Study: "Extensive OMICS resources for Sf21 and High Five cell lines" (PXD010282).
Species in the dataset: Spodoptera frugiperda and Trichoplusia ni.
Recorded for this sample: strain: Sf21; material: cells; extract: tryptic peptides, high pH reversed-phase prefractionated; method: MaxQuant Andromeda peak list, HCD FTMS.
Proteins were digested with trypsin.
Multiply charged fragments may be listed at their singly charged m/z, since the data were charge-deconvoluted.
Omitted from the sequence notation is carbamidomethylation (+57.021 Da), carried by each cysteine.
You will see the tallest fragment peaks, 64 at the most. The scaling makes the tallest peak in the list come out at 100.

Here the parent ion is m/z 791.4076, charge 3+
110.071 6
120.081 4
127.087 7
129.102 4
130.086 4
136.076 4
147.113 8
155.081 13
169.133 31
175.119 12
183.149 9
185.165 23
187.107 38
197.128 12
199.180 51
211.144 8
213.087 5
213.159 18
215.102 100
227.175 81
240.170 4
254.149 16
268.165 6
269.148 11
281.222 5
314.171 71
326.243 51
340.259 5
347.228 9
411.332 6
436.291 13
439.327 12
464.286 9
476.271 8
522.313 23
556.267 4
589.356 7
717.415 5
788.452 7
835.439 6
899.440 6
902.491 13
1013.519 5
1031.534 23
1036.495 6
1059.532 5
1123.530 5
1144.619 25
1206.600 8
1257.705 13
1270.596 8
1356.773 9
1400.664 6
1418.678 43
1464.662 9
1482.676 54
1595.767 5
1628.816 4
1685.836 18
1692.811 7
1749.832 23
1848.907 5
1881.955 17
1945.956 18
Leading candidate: DVVLPVGPLPDFSHTM(+15.99)EPHLR, 0.99
Modifications: oxidation on M16 | Molecular formula: C107H166N28O31S | Calculated mass: 2371.1995 Da | Error: +0.6 ppm | Matched intensity: 51% | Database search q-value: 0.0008 | Source protein: Ribosome assembly factor mrt4 (LOC118277504, A0A2H1W034) | Protein's organism: Spodoptera frugiperda | Order not fixed by the main ion series: D1-V2, P10-D11, T15-E17, P18-L20
Ion assignments: [(175.12, "y1"), (522.31, "y4"), (899.44, "y7"), (1036.50, "y8"), (1123.53, "y9"), (1270.60, "y10"), (1482.68, "y12"), (1595.77, "y13"), (1692.81, "y14"), (1749.83, "y15"), (1848.91, "y16"), (1945.96, "y17"), (215.10, "b2"), (314.17, "b3"), (835.44, "y7-CH4SO"), (1059.53, "y9-CH4SO"), (1206.60, "y10-CH4SO"), (1418.68, "y12-CH4SO"), (1464.66, "y12-H2O"), (1628.82, "y14-CH4SO"), (1685.84, "y15-CH4SO"), (1881.96, "y17-CH4SO"), (187.11, "a2"), (254.15, "internal PVG"), (268.17, "internal GPL"), (464.29, "internal PVGPL"), (110.07, "imm(H)"), (120.08, "imm(F)")]